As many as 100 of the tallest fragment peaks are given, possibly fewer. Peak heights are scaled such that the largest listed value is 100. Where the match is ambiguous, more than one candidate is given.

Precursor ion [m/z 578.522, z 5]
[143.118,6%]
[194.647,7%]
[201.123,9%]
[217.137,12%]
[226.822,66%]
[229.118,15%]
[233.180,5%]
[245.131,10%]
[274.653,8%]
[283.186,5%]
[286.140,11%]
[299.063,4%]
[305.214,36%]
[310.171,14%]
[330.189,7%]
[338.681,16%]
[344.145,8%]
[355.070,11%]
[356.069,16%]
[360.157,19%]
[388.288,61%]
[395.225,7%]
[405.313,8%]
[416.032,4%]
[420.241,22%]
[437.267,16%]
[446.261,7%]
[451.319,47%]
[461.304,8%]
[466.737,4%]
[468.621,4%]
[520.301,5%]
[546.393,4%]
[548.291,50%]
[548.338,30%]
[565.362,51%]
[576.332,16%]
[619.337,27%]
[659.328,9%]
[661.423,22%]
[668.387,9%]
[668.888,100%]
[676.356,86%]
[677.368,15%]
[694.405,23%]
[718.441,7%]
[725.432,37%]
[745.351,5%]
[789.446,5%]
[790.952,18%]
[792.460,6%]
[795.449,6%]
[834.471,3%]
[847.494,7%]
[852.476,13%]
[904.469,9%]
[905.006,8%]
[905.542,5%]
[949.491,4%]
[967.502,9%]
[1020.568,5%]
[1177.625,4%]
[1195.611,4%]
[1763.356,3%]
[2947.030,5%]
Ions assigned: [(201.123, "int(ID-CO)"), (217.137, "int(IM-CO)"), (229.118, "int(ID)"), (245.131, "int(IM)"), (283.186, "y2^2"), (286.140, "int(GID)"), (305.214, "whole tag"), (344.145, "int(DLD)"), (360.157, "int(MID)"), (420.241, "b1"), (451.319, "y1"), (520.301, "a2"), (546.393, "int(K[TMTpro]I)"), (548.338, "y2-NH3"), (565.362, "y2"), (619.337, "b3"), (659.328, "b4-NH3"), (661.423, "int(IDK[TMTpro])"), (668.888, "b7^2"), (676.356, "b4"), (694.405, "y3"), (718.441, "int(GIDK[TMTpro])"), (725.432, "b8^2"), (789.446, "b5"), (790.952, "b9^2"), (792.460, "int(DK[TMTpro]IM)"), (795.449, "y4"), (834.471, "y5-H2O"), (847.494, "b10^2"), (852.476, "y5"), (904.469, "b6"), (905.006, "b11^2"), (949.491, "y6-H2O"), (967.502, "y6"), (1195.611, "y8")]
Peptide call: [TMTpro]-DQAGIDK[TMTpro]IMIDLDGTENK[TMTpro] (0.99)
Mods: a TMTpro tag on the N-terminus, a TMTpro tag on K7 and a TMTpro tag on K18 | Chemical formula: C106[13C]21H213N25[15N]6O41S | Explained intensity: 64% | Bonds covered: 16 of 17 | Neutral mass: 2887.574 Da | Order not shown by the fragments: Q2-A3

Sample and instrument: Proteins were proteolysed with trypsin. Instrument = Orbitrap Fusion Lumos.